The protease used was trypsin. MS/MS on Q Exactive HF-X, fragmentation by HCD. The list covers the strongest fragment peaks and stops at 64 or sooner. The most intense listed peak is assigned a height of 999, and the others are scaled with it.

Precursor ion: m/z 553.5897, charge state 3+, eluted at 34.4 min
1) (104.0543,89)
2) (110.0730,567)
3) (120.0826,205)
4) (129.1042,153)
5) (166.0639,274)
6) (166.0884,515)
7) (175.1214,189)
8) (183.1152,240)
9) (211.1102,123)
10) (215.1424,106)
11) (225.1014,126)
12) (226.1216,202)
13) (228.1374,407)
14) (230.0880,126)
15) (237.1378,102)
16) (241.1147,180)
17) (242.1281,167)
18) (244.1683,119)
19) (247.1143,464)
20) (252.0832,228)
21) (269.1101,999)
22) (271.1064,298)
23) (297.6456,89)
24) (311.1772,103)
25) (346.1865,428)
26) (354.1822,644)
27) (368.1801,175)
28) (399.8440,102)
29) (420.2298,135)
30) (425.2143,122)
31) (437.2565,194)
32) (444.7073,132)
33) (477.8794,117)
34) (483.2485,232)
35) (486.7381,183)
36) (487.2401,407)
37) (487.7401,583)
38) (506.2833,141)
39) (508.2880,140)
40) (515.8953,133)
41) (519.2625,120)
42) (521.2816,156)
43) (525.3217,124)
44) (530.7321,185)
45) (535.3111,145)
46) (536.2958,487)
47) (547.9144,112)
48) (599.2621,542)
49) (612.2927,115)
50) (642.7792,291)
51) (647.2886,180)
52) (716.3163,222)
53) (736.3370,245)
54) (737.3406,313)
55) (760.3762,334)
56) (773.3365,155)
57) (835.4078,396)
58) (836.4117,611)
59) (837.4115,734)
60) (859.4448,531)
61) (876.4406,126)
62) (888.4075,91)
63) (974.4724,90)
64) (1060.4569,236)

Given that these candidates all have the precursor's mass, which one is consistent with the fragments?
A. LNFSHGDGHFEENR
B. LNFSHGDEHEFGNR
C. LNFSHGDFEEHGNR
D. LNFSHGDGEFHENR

Choice C (LNFSHGDFEEHGNR).

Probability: 99%
Peaks accounted for: 110.0730 (imm H) | 120.0826 (imm F) | 175.1214 (y1) | 211.1102 (b2-NH3) | 228.1374 (b2) | 242.1281 (y4++) | 297.6456 (y5-H2O++) | 346.1865 (y3) | 444.7073 (y7++) | 477.8794 (y12+++) | 483.2485 (y4) | 515.8953 (y13+++) | 530.7321 (y9++) | 547.9144 (parent-NH3+++) | 599.2621 (y10++) | 612.2927 (y5) | 642.7792 (y11++) | 716.3163 (y12++) | 773.3365 (y13++) | 888.4075 (y7) | 1060.4569 (y9)